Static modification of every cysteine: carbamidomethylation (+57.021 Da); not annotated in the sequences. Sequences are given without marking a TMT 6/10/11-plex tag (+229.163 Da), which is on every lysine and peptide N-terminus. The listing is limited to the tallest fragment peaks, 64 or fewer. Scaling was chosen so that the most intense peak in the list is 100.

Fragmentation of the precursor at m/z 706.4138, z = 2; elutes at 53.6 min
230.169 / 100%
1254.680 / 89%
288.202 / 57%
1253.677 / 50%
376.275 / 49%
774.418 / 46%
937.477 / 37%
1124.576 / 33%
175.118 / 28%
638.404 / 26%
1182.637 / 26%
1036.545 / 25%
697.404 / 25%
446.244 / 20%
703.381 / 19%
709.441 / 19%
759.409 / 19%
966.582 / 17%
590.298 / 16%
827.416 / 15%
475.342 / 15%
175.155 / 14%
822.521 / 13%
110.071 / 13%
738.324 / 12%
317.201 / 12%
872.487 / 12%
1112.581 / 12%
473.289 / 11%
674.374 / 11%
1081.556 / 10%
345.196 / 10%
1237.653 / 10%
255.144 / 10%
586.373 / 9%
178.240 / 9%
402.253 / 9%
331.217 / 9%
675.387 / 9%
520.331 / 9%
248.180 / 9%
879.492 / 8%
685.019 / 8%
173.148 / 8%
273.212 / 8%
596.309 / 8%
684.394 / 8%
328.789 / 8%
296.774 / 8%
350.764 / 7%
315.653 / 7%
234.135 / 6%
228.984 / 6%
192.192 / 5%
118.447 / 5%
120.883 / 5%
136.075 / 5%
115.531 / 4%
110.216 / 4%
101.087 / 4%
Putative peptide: SEGSLAYVK
Probability: 99%
Modifications: only the fixed ones; Molecular formula: C58[13C]8H108N12[15N]2O19; Monoisotopic mass: 1410.8124 Da; Precursor error: +0.4 ppm; Matched intensity: 43%; Bond coverage: 7 of 8; Taxon: Felis catus; Observed mass: 1410.813 Da; Residues the ladder does not order: G3-S4
Fragment assignments: 376.275 = y1, 475.342 = y2, 638.404 = y3, 709.441 = y4, 822.521 = y5, 966.582 = y7, 317.201 = b1, 446.244 = b2, 590.298 = b4, 703.381 = b5, 774.418 = b6, 937.477 = b7, 1036.545 = b8, 675.387 = a5, 697.404 = precursor-H2O^2+, 136.075 = imm(Y), 230.169 = cleaved tag

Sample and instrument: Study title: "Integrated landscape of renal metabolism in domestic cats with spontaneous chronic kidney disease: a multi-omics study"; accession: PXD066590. Sample: Felis catus. The sample: material: kidney cortex. Cleavage enzyme: trypsin. The peptides were measured on Orbitrap Fusion Lumos.